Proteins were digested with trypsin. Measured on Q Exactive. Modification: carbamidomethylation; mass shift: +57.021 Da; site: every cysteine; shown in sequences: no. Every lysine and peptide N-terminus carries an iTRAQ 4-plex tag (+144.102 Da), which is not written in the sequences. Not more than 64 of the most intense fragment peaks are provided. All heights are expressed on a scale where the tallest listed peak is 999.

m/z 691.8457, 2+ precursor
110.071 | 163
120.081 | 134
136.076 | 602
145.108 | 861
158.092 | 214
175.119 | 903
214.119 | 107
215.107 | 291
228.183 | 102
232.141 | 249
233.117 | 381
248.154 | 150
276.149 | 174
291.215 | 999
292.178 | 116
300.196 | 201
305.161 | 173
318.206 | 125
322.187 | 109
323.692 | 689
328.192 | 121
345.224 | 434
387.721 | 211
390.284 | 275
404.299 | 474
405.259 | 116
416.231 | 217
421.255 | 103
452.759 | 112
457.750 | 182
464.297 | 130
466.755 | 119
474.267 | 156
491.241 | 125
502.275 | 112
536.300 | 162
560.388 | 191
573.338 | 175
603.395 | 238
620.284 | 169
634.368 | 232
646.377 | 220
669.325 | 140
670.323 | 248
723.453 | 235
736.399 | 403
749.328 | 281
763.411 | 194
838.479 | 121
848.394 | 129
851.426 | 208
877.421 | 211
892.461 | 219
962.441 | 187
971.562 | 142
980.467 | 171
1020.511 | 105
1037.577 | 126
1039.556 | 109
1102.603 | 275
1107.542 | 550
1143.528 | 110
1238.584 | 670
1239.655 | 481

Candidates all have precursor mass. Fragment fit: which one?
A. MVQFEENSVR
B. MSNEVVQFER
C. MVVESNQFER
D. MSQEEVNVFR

Option: D; peptide: MSQEEVNVFR. Compare the matched b and y ions: 3 for A, 4 for B, 3 for C and 14 for D.

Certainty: 99%
Assignments:
120.081,imm F
145.108,whole tag
158.092,y1-NH3
175.119,y1
248.154,a1
276.149,b1
305.161,y2-NH3
322.187,y2
421.255,y3
491.241,b3
620.284,b4
634.368,y5
749.328,b5
763.411,y6
848.394,b6
892.461,y7
962.441,b7
1020.511,y8
1107.542,y9